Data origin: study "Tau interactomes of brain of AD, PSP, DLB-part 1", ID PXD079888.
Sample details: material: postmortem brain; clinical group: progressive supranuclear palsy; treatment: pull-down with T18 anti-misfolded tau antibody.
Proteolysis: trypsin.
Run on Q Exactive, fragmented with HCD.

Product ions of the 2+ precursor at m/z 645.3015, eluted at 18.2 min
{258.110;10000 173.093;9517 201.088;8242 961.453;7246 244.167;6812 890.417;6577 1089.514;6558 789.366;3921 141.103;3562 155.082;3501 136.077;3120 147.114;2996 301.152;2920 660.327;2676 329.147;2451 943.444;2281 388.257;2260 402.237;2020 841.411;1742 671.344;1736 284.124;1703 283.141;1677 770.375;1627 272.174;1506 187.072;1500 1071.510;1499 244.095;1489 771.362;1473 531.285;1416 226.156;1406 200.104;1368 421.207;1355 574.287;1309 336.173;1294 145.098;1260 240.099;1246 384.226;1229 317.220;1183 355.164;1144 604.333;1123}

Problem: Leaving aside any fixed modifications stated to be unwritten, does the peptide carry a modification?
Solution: Nope.

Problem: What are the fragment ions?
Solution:
m/z 147.114: y1 +K
m/z 244.167: y2 +P
m/z 402.237: y4 +GT
m/z 531.285: y5 +E
m/z 660.327: y6 +E
m/z 789.366: y7 +E
m/z 890.417: y8 +T
m/z 961.453: y9 +A
m/z 1089.514: y11 +GA
m/z 201.088: b2 +AE
m/z 258.110: b3 +G
m/z 329.147: b4 +A
m/z 226.156: y2-18
m/z 384.226: y4-18
m/z 771.362: y7-18
m/z 943.444: y9-18
m/z 1071.510: y11-18
m/z 240.099: b3-18
m/z 173.093: a2
m/z 301.152: a4
m/z 187.072: int EG
m/z 200.104: int GAA

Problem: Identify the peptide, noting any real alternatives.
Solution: {"AEGAATEEEGTPK": "firm"}

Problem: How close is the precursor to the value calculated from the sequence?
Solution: The deviation from the calculated m/z of 645.2964 is +7.9 ppm.

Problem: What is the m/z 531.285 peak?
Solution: Peak at m/z 531.285, assigned y5: the last 5 residues (EGTPK), charge 1+.

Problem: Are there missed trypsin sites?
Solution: No site was missed.